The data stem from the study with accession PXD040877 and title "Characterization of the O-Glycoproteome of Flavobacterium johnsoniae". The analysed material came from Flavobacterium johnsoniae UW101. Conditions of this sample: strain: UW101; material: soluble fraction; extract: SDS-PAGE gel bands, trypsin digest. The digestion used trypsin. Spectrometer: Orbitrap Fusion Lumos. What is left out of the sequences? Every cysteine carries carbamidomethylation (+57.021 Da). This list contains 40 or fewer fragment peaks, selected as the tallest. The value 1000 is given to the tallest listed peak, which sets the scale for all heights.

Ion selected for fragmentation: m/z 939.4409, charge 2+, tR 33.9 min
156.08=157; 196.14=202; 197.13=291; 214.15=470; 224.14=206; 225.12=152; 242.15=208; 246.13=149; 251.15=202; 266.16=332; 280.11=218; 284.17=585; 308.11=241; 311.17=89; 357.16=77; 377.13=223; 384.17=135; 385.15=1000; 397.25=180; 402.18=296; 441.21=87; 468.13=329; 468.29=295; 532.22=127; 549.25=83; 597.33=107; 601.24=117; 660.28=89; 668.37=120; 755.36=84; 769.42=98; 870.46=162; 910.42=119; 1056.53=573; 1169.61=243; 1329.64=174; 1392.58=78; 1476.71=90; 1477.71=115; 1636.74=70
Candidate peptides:
#1 QLCFCIGETTAEALHK (high, 99%)
Modifications: only the fixed ones | Theoretical neutral mass: 1876.8812 Da | Precursor mass error: -7.4 ppm | Backbone bonds with an ion: 12 of 15 | Taxon: Flavobacterium johnsoniae
Identified fragments: 214.15 (a_2) | 224.14 (b_2-H2O) | 225.12 (b_2-NH3) | 242.15 (b_2) | 251.15 (internal LH) | 266.16 (y_2-H2O) | 280.11 (internal CF-CO) | 284.17 (y_2) | 308.11 (internal CF) | 384.17 (b_3-H2O) | 385.15 (b_3-NH3) | 397.25 (y_3) | 402.18 (b_3) | 468.13 (internal CFC) | 468.29 (y_4) | 532.22 (b_4-NH3) | 549.25 (b_4) | 597.33 (y_5) | 668.37 (y_6) | 769.42 (y_7) | 870.46 (y_8) | 1056.53 (y_10) | 1169.61 (y_11) | 1329.64 (y_12) | 1392.58 (b_12-H2O) | 1476.71 (y_13) | 1477.71 (y_13 13C) | 1636.74 (y_14)